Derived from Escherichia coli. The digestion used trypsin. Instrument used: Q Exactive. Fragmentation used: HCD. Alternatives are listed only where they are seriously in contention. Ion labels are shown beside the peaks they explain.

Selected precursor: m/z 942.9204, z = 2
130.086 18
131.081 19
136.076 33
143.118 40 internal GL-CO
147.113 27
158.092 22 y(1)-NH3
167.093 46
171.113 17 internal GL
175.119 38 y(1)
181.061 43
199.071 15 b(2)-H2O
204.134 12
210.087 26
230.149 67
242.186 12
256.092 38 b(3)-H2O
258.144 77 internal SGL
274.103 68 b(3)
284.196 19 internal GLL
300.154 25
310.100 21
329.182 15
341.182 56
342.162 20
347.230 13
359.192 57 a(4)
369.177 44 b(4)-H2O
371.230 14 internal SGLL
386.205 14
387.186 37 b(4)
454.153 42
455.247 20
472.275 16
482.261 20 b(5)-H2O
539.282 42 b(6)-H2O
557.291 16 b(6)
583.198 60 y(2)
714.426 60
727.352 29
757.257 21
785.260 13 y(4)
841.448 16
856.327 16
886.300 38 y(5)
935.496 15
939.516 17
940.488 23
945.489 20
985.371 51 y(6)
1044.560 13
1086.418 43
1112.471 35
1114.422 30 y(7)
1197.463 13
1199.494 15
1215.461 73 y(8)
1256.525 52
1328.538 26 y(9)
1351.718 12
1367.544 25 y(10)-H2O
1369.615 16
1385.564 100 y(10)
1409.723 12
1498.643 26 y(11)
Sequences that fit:
1. ESGLLGLTEVTSDC(gsh)R [strong]
Mods: glutathionylation on C14 | Formula: C74H125N21O32S2 | Theoretical neutral mass: 1883.8241 Da | Error: +1.1 ppm | Matched intensity: 51% | Protein's organism: Escherichia coli | Order not fixed by the main ion series: E1-G3, S12-D13